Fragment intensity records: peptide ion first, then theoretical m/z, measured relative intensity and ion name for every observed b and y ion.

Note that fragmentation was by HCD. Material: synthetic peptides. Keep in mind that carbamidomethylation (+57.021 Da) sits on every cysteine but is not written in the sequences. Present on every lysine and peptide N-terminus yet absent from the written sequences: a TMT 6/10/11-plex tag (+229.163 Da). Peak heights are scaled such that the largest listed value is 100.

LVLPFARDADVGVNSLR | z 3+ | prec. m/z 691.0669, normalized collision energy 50
BEGIN PEAKS
175.119[65.0] (y1)
288.203[10.0] (y2)
343.254[81.0] (b1)
375.235[6.0] (y3)
442.323[100.0] (b2)
489.278[6.0] (y4)
555.407[84.0] (b3)
571.350[4.0] (b8++)
588.346[2.0] (y5)
606.869[1.0] (b9++)
645.368[13.0] (y6)
652.460[2.0] (b4)
664.382[30.0] (b10++)
713.916[1.0] (b11++)
742.427[7.0] (b12++)
744.436[39.0] (y7)
799.528[9.0] (b5)
859.463[5.0] (y8)
870.565[3.0] (b6)
930.500[14.0] (y9)
1045.527[7.0] (y10)
1327.757[3.0] (b10)
END PEAKS

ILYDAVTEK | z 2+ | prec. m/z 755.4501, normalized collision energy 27
BEGIN PEAKS
343.254[100.0] (b1)
376.276[49.0] (y1)
456.338[64.0] (b2)
505.318[16.0] (y2)
606.366[37.0] (y3)
619.402[25.0] (b3)
705.434[12.0] (y4)
734.429[47.0] (b4)
776.472[42.0] (y5)
805.466[9.0] (b5)
891.498[12.0] (y6)
904.534[10.0] (b6)
1005.582[3.0] (b7)
1054.562[14.0] (y7)
1134.624[3.0] (b8)
1167.646[7.0] (y8)
END PEAKS

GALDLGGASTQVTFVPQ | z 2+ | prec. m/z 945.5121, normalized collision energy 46
BEGIN PEAKS
147.076[41.0] (y1)
244.129[76.0] (y2)
287.192[8.0] (b1)
343.198[1.0] (y3)
358.229[19.0] (b2)
471.313[15.0] (b3)
586.340[100.0] (b4)
699.424[20.0] (b5)
756.445[19.0] (b6)
813.467[43.0] (b7)
884.504[22.0] (b8)
971.536[8.0] (b9)
1072.584[3.0] (b10)
1200.642[3.0] (b11)
END PEAKS

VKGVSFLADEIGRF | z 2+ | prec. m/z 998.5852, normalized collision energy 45
BEGIN PEAKS
166.086[7.0] (y1)
322.187[11.0] (y2)
329.239[59.0] (b1)
379.209[19.0] (y3)
492.293[59.0] (y4)
595.389[32.0] (b7++)
621.336[100.0] (y5)
630.908[13.0] (b8++)
686.497[27.0] (b2)
688.421[61.0] (b9++)
736.362[7.0] (y6)
743.518[23.0] (b3)
752.942[11.0] (b10++)
842.586[16.0] (b4)
929.618[19.0] (b5)
1076.687[13.0] (b6)
1189.771[7.0] (b7)
1310.674[6.0] (y12)
1375.835[12.0] (b9)
END PEAKS

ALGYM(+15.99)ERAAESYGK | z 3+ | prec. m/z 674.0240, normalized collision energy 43
BEGIN PEAKS
298.684[1.0] (y3++)
301.207[100.0] (b1)
376.276[26.0] (y1)
414.291[45.0] (b2)
433.297[61.0] (y2)
442.240[2.0] (y6++)
471.313[58.0] (b3)
555.809[15.0] (y8++)
569.300[2.0] (b8++)
596.361[25.0] (y3)
620.330[7.0] (y9++)
634.376[39.0] (b4)
669.340[2.0] (b10++)
683.393[34.0] (y4)
781.412[3.0] (b5)
812.435[13.0] (y5)
883.472[13.0] (y6)
954.509[12.0] (y7)
1137.592[1.0] (b8)
END PEAKS

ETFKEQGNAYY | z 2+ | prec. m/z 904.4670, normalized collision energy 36
BEGIN PEAKS
182.081[2.0] (y1)
345.145[4.0] (y2)
359.213[16.0] (b1)
460.260[9.0] (b2)
547.318[17.0] (b5++)
607.329[8.0] (b3)
611.348[18.0] (b6++)
639.858[17.0] (b7++)
696.880[100.0] (b8++)
732.398[39.0] (b9++)
813.930[11.0] (b10++)
964.587[4.0] (b4)
1093.629[6.0] (b5)
1201.605[3.0] (y8)
1221.688[3.0] (b6)
1348.673[2.0] (y9)
1392.752[3.0] (b8)
1449.721[4.0] (y10)
1463.789[1.0] (b9)
END PEAKS

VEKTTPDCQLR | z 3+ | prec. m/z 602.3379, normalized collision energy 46
BEGIN PEAKS
175.119[98.0] (y1)
288.203[13.0] (y2)
329.239[35.0] (b1)
408.273[13.0] (b3++)
416.262[9.0] (y3)
458.281[28.0] (b2)
458.797[19.0] (b4++)
509.321[34.0] (b5++)
576.292[100.0] (y4)
615.361[47.0] (b7++)
691.319[8.0] (y5)
695.376[5.0] (b8++)
738.888[5.0] (y10++)
788.372[25.0] (y6)
815.539[3.0] (b3)
815.947[3.0] (b10++)
889.420[7.0] (y7)
990.467[10.0] (y8)
1229.714[2.0] (b7)
END PEAKS

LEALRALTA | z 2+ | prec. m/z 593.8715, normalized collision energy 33
BEGIN PEAKS
191.103[56.7] (y2)
304.187[3.3] (y3)
343.254[53.3] (b1)
406.763[93.3] (b5++)
442.282[30.0] (b6++)
472.297[50.0] (b2)
498.824[60.0] (b7++)
531.325[10.0] (y5)
543.334[30.0] (b3)
549.348[100.0] (b8++)
644.409[13.3] (y6)
656.418[26.7] (b4)
715.446[53.3] (y7)
844.489[56.7] (y8)
996.640[6.7] (b7)
END PEAKS

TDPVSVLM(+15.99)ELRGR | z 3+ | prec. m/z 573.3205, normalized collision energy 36
BEGIN PEAKS
175.119[12.7] (y1)
232.140[10.1] (y2)
251.166[30.4] (y4++)
315.688[5.1] (y5++)
331.218[5.1] (b1)
388.242[1.3] (y3)
446.245[100.0] (b2)
501.326[6.3] (y4)
543.298[24.0] (b3)
630.368[5.1] (y5)
636.858[40.5] (y11++)
642.366[17.7] (b4)
694.372[2.5] (y12++)
729.398[36.7] (b5)
743.910[2.5] (b11++)
772.421[3.8] (b12++)
777.404[2.5] (y6)
828.466[29.1] (b6)
890.488[2.5] (y7)
941.551[7.6] (b7)
END PEAKS

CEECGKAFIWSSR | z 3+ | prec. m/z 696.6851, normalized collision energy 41
BEGIN PEAKS
175.119[54.0] (y1)
262.151[13.0] (y2)
349.183[16.0] (y3)
390.201[30.0] (b1)
519.243[33.0] (b2)
535.262[36.0] (y4)
611.802[51.0] (b6++)
640.869[8.0] (y9++)
647.320[65.0] (b7++)
648.286[21.0] (b3)
720.854[100.0] (b8++)
777.396[45.0] (b9++)
785.406[11.0] (y11++)
795.415[20.0] (y6)
808.317[14.0] (b4)
849.927[16.0] (y12++)
865.338[14.0] (b5)
866.452[32.0] (y7)
870.436[8.0] (b10++)
913.952[4.0] (b11++)
957.468[23.0] (b12++)
1280.731[6.0] (y9)
END PEAKS

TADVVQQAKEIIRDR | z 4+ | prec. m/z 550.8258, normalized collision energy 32
BEGIN PEAKS
175.119[50.0] (y1)
336.711[33.3] (y5++)
495.961[16.7] (y10+++)
517.282[66.7] (b3)
562.007[66.7] (y12+++)
615.380[16.7] (y8++)
616.350[83.3] (b4)
676.061[100.0] (b14+++)
679.409[33.3] (y9++)
715.419[33.3] (b5)
743.439[50.0] (y10++)
764.940[16.7] (b10++)
END PEAKS

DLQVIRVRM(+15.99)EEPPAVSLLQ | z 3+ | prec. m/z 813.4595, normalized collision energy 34
BEGIN PEAKS
147.076[100.0] (y1)
260.160[56.0] (y2)
345.197[18.0] (b1)
373.245[1.0] (y3)
458.281[4.0] (b2)
460.277[1.0] (y4)
477.800[5.0] (b6++)
586.340[8.0] (b3)
605.385[7.0] (b8++)
630.382[6.0] (y6)
685.408[8.0] (b4)
743.424[15.0] (b10++)
798.492[3.0] (b5)
807.945[14.0] (b11++)
824.488[13.0] (y8)
856.472[1.0] (b12++)
927.019[2.0] (y16++)
940.517[4.0] (b14++)
990.051[2.0] (b15++)
1033.567[9.0] (b16++)
1090.109[5.0] (b17++)
1146.651[2.0] (b18++)
END PEAKS